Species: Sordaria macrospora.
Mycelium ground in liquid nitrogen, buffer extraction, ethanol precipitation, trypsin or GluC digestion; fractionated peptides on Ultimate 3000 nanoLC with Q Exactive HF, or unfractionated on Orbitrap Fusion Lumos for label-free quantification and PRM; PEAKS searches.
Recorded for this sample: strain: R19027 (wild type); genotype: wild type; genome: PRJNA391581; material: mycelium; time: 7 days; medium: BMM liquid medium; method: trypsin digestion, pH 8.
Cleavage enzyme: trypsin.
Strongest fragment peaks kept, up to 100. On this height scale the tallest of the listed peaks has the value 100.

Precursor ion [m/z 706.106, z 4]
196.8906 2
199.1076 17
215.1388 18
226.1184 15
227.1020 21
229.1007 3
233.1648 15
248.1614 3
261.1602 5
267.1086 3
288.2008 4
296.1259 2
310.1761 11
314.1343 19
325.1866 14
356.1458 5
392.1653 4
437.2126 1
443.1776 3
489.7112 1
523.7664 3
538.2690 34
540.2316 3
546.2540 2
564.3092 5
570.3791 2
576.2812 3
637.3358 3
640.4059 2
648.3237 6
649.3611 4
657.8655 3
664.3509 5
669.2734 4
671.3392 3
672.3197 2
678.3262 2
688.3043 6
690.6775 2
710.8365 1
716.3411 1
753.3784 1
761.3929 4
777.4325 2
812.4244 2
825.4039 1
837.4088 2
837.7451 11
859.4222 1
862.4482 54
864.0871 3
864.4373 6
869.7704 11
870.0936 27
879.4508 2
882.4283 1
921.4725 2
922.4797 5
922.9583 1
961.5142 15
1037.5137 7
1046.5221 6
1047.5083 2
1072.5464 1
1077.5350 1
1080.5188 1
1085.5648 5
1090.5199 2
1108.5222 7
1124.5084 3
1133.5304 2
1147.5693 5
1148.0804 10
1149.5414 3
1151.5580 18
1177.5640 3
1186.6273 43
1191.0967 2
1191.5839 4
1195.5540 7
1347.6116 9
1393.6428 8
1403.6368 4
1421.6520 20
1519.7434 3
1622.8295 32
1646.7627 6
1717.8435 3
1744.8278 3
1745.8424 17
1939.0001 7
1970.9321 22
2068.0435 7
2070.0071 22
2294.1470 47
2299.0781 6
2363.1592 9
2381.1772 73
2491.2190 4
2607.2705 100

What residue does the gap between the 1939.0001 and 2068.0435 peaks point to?
The peaks are 129.0434 apart, matching glutamate (E) with residue mass 129.0426.

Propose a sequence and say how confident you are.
{"LTPESPEESTKPTTHPQVPQVPMYK": 0.99}

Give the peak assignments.
199.1076: internal-TP, 215.1388: b2, 226.1184: internal-PQ, 227.1020: internal-PE, 229.1007: internal-PM, 296.1259: internal-PES-H2O, 310.1761: y2, 314.1343: internal-PES, 325.1866: internal-PQV, 356.1458: internal-PEE, 392.1653: internal-PMY, 437.2126: internal-PTTH, 443.1776: internal-ESPE, 538.2690: y4, 540.2316: internal-PESPE, 637.3358: y5, 649.3611: internal-PQVPQV, 669.2734: internal-PESPEE, 672.3197: internal-PEESTK, 716.3411: internal-PQVPMY, 837.4088: y22(3+), 862.4482: y7, 869.7704: y23(3+), 961.5142: y8, 1072.5464: y9-NH3, 1090.5199: y19-NH3(2+), 1147.5693: y20(2+), 1148.0804: y20(2+) 13C, 1186.6273: y10, 1191.0967: b22(2+), 1622.8295: y14, 1939.0001: y17, 2068.0435: y18, 2294.1470: y20, 2363.1592: b22-H2O, 2381.1772: b22, 2607.2705: y23

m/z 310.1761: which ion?
The m/z 310.1761 peak is y2, meaning the last 2 residues (YK), charge 1+.

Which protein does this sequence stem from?
MOSC domain-containing protein (SMACR_07875, A0A8S8ZH95), residues 290 to 314.

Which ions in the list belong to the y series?
y2, y4, y5, y7, y8, y10, y14, y17, y18, y20, y22 and y23.

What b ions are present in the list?
b2 and b22.